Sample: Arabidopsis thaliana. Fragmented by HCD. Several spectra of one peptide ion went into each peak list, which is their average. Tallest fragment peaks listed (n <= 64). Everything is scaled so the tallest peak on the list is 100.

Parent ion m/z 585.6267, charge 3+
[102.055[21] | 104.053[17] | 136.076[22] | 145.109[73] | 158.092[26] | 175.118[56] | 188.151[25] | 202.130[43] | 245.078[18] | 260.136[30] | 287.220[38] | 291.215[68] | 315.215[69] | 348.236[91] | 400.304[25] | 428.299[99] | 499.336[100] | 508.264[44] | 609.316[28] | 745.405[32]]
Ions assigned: y1 at 291.215, y2 at 348.236, y3 at 508.264, y4 at 609.316, b1 at 202.130, b2 at 315.215, b3 at 428.299, b4 at 499.336, b6 at 745.405, a2 at 287.220, a3 at 400.304, internal-DE at 245.078, immonium E at 102.055, immonium M at 104.053, tag ion at 145.109
Candidates:
* [iTRAQ4plex]-GILAMDESNATC[Carbamidomethyl]GK[iTRAQ4plex]	secure
PTMs: an iTRAQ 4-plex tag on the N-terminus, carbamidomethylation on C12 and an iTRAQ 4-plex tag on K14
Calculated mass: 1753.8582 Da
Intensity explained: 83%
From protein: Fructose-bisphosphate aldolase 2, chloroplastic (FBA2, Q944G9)
Order not fixed by the main ion series: M5-D6, E7-A10